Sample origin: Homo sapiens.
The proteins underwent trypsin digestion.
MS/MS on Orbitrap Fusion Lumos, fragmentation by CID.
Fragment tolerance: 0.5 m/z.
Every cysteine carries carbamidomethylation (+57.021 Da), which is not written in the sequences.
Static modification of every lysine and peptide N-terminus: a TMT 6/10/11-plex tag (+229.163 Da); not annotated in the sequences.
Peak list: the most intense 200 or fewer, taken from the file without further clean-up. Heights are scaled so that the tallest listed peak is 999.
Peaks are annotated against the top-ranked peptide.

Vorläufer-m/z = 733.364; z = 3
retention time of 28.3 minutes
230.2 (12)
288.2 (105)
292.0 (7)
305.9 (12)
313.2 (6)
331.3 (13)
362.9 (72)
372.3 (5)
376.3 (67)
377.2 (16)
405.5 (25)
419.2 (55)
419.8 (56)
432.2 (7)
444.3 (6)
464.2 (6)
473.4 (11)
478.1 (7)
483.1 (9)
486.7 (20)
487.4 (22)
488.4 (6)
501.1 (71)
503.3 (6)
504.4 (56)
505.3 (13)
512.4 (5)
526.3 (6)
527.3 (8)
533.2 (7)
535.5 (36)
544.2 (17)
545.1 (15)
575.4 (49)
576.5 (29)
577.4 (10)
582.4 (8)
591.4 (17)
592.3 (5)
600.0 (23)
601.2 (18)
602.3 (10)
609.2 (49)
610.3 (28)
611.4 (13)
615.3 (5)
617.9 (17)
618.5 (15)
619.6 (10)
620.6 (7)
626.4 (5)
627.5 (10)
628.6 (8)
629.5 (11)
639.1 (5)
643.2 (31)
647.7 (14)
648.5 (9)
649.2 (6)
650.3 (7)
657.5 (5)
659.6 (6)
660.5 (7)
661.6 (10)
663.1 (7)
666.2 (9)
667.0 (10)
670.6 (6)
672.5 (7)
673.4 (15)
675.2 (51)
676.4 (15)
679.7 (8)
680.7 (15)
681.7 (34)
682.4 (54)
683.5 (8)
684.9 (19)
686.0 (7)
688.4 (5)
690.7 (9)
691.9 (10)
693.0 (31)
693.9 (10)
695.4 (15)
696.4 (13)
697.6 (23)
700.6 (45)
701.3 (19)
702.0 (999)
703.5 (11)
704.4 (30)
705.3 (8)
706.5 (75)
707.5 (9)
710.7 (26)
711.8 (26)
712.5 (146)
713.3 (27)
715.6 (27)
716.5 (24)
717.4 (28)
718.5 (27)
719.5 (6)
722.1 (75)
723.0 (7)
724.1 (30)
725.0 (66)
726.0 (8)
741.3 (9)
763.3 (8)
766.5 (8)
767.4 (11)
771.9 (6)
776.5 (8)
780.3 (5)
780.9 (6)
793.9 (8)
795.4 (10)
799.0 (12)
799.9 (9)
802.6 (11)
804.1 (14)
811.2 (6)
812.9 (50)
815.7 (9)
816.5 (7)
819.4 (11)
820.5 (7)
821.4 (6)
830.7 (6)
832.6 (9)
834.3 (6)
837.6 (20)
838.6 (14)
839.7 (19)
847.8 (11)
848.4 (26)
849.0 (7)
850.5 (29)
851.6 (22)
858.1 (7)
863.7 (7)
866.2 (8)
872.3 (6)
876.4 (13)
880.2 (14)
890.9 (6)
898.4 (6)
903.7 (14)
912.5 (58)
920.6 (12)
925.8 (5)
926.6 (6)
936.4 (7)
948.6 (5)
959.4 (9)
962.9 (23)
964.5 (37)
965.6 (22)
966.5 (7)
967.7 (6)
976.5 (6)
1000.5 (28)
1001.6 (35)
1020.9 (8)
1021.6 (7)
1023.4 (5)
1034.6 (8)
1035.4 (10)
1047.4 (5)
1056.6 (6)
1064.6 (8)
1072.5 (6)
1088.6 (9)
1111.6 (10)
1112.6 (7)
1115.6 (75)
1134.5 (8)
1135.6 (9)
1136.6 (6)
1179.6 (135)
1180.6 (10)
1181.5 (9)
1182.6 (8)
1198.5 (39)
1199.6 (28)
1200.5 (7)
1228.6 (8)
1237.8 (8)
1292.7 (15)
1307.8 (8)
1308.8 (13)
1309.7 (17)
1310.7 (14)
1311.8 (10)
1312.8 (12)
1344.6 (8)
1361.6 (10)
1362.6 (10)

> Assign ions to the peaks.
y1 (376.3), y2 (504.4), y3 (575.4), y3^2 (288.2), y5 (850.5), y6 (964.5), y8 (1198.5), y8^2 (600.0), b5^2 (362.9), b6^2 (419.2), b7 (1000.5), y2-NH3 (487.4), y1 iso1 (377.2), y2-NH3 iso1 (488.4), y2 iso1 (505.3), y6 iso1 (965.6), y8 iso1 (1199.6)

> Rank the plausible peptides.
AATHNLYSM(+15.99)NDCAQK, 99%

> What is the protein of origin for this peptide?
N-terminal kinase-like protein (SCYL1, Q96KG9), residues 492 to 506.

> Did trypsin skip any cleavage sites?
No missed cleavages.